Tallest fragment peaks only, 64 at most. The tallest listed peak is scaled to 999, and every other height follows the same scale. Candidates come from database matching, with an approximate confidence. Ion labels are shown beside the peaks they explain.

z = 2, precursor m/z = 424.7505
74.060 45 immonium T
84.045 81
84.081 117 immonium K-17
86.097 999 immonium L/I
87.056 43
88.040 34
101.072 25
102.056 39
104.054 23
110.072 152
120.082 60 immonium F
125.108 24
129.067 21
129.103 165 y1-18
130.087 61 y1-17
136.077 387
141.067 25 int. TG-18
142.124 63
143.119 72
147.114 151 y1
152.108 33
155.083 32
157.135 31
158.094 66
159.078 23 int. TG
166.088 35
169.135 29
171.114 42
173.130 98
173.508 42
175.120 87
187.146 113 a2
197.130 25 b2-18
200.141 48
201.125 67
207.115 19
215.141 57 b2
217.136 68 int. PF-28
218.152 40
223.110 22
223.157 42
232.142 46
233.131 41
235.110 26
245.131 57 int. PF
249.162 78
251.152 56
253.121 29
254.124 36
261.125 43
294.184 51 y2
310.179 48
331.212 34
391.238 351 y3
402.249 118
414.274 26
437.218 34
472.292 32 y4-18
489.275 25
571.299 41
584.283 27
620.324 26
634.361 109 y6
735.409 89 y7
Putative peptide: LTGSVPFK (98%)
Modifications: none
Formula: C40H65N9O11
Theoretical neutral mass: 847.4804 Da
Explained intensity: 52%
Cleavages seen: 5 of 7
From protein: Valine--tRNA ligase, mitochondrial (VAS1, P07806)
Position in protein: 681-688
Organism: Saccharomyces cerevisiae

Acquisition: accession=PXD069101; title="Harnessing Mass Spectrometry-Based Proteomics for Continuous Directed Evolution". The sample was taken from Saccharomyces cerevisiae. Sample conditions: method: nano C18 LC, Orbitrap Fusion DDA, label-free. Protein digestion was performed with trypsin. Fragmentation method: HCD.